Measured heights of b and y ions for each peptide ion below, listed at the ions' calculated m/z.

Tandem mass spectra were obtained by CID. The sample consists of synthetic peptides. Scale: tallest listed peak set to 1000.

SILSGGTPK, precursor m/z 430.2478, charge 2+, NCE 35
201.12 / 420 (b2),
244.17 / 40 (y2),
314.21 / 160 (b3),
330.19 / 130 (y7 2+),
345.21 / 20 (y3),
386.73 / 10 (y8 2+),
401.24 / 90 (b4),
402.23 / 50 (y4),
459.26 / 170 (y5),
546.29 / 380 (y6),
616.33 / 30 (b7),
659.37 / 1000 (y7)

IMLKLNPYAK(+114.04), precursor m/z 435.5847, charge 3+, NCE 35
245.13 / 240 (b2),
261.16 / 170 (y1),
296.66 / 150 (y4 2+),
332.19 / 400 (y2),
357.22 / 20 (b6 2+),
358.22 / 30 (b3),
405.75 / 180 (b7 2+),
410.22 / 10 (y6 2+),
474.27 / 160 (y7 2+),
486.31 / 10 (b4),
487.28 / 90 (b8 2+),
495.26 / 40 (y3),
522.80 / 90 (b9 2+),
530.81 / 1000 (y8 2+),
592.31 / 100 (y4),
596.33 / 630 (y9 2+),
599.39 / 10 (b5),
706.35 / 10 (y5),
713.44 / 90 (b6),
819.44 / 20 (y6)

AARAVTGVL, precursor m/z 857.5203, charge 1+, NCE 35
299.18 / 214 (b3),
370.22 / 71 (b4),
469.29 / 119 (b5),
570.34 / 95 (b6),
627.36 / 286 (b7),
715.45 / 214 (y7),
726.43 / 1000 (b8),
786.48 / 48 (y8)

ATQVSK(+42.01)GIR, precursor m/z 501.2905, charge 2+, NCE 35
173.09 / 40 (b2),
175.12 / 220 (y1),
258.17 / 30 (y4 2+),
288.20 / 150 (y2),
301.15 / 260 (b3),
301.68 / 20 (y5 2+),
329.18 / 20 (b6 2+),
345.22 / 550 (y3),
357.69 / 10 (b7 2+),
400.22 / 470 (b4),
414.23 / 20 (b8 2+),
415.25 / 710 (y7 2+),
465.77 / 110 (y8 2+),
487.25 / 130 (b5),
515.33 / 230 (y4),
602.36 / 1000 (y5),
657.36 / 230 (b6),
701.43 / 670 (y6),
714.38 / 130 (b7),
827.46 / 420 (b8),
829.49 / 200 (y7)

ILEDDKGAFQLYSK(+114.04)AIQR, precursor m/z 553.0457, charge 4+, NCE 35
227.18 / 50 (b2),
303.18 / 20 (y2),
408.74 / 20 (y6 2+),
416.26 / 30 (y3),
471.24 / 10 (b4),
487.30 / 40 (y4),
490.27 / 20 (y7 2+),
580.31 / 110 (y14 3+),
615.82 / 10 (b11 2+),
618.65 / 30 (y15 3+),
661.67 / 1000 (y16 3+),
684.38 / 10 (y10 2+),
697.35 / 10 (b12 2+),
699.36 / 330 (y17 3+),
816.47 / 20 (y6)

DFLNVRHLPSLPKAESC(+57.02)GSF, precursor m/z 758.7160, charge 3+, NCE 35
253.12 / 50 (y2),
263.10 / 60 (b2),
310.14 / 20 (y3),
376.19 / 20 (b3),
441.73 / 290 (b7 2+),
470.17 / 30 (y4),
490.23 / 30 (b4),
491.72 / 70 (y9 2+),
498.27 / 480 (b8 2+),
546.80 / 100 (b9 2+),
548.26 / 20 (y10 2+),
557.20 / 70 (y5),
589.30 / 50 (b5),
590.32 / 230 (b10 2+),
591.78 / 40 (y11 2+),
640.30 / 790 (y12 2+),
646.86 / 370 (b11 2+),
686.24 / 80 (y6),
695.39 / 60 (b12 2+),
696.85 / 100 (y13 2+),
745.40 / 100 (b6),
794.95 / 30 (b14 2+),
843.43 / 120 (y15 2+),
859.47 / 300 (b15 2+),
882.46 / 400 (b7),
885.38 / 60 (y8),
892.96 / 50 (y16 2+),
902.99 / 180 (b16 2+),
949.98 / 290 (y17 2+),
982.43 / 870 (y9),
995.54 / 1000 (b8),
1006.52 / 250 (y18 2+),
1011.51 / 470 (b18 2+),
1055.03 / 660 (b19 2+),
1095.51 / 50 (y10),
1179.63 / 20 (b10),
1182.55 / 50 (y11),
1279.60 / 440 (y12),
1292.71 / 120 (b11)

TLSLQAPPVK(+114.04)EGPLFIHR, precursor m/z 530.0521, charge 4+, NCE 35
215.14 / 60 (b2),
420.25 / 20 (y7 2+),
425.26 / 10 (y3),
501.95 / 220 (y12 3+),
568.32 / 70 (y14 3+),
572.33 / 10 (y4),
605.84 / 70 (y9 2+),
614.35 / 20 (b6),
635.02 / 1000 (y16 3+),
655.37 / 10 (y10 2+),
672.72 / 10 (y17 3+),
703.90 / 40 (y11 2+),
752.43 / 90 (y12 2+),
787.94 / 50 (y13 2+),
851.97 / 40 (y14 2+)

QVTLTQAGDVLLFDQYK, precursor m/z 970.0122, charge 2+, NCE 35
310.18 / 30 (y2),
329.18 / 30 (b3),
438.23 / 120 (y3),
442.27 / 60 (b4),
513.29 / 40 (y8 2+),
543.31 / 70 (b5),
553.26 / 490 (y4),
570.80 / 10 (y9 2+),
599.31 / 20 (y10 2+),
671.37 / 100 (b6),
700.33 / 660 (y5),
742.41 / 200 (b7),
749.38 / 40 (y13 2+),
799.43 / 60 (b8),
805.92 / 50 (y14 2+),
813.41 / 640 (y6),
856.45 / 1000 (y15 2+),
914.46 / 150 (b9),
926.50 / 680 (y7),
1013.53 / 190 (b10),
1025.57 / 170 (y8),
1126.61 / 240 (b11),
1140.59 / 150 (y9),
1197.61 / 830 (y10),
1239.69 / 150 (b12),
1268.65 / 590 (y11),
1386.76 / 160 (b13),
1396.71 / 380 (y12),
1497.76 / 350 (y13),
1501.79 / 50 (b14),
1610.84 / 60 (y14),
1629.85 / 60 (b15),
1711.89 / 120 (y15),
1792.91 / 70 (b16)

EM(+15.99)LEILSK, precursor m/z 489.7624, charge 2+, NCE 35
147.11 / 20 (y1),
230.66 / 10 (y4 2+),
234.14 / 350 (y2),
277.09 / 40 (b2),
347.23 / 1000 (y3),
390.17 / 10 (b3),
425.24 / 50 (y7 2+),
460.31 / 750 (y4),
589.36 / 350 (y5),
702.44 / 350 (y6),
745.38 / 10 (b6)

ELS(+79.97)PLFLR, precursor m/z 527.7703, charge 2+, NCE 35
175.12 / 120 (y1),
243.13 / 160 (b2),
288.20 / 1000 (y2),
323.21 / 40 (y5 2+),
406.71 / 80 (y6 2+),
410.13 / 40 (b3),
435.27 / 360 (y3),
463.25 / 50 (y7 2+),
507.19 / 40 (b4),
548.36 / 30 (y4),
620.27 / 20 (b5),
645.41 / 220 (y5),
767.34 / 10 (b6),
812.41 / 130 (y6),
880.42 / 20 (b7),
925.49 / 20 (y7)

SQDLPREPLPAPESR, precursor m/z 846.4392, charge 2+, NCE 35
262.15 / 70 (y2),
331.12 / 30 (b3),
488.25 / 30 (y4),
576.31 / 40 (y10 2+),
624.84 / 120 (y11 2+),
656.34 / 90 (y6),
681.38 / 1000 (y12 2+),
697.36 / 30 (b6),
738.89 / 60 (y13 2+),
826.41 / 90 (b7),
866.47 / 220 (y8),
995.52 / 60 (y9),
1036.54 / 80 (b9),
1133.59 / 10 (b10),
1204.63 / 80 (b11),
1430.73 / 130 (b13),
1517.76 / 10 (b14)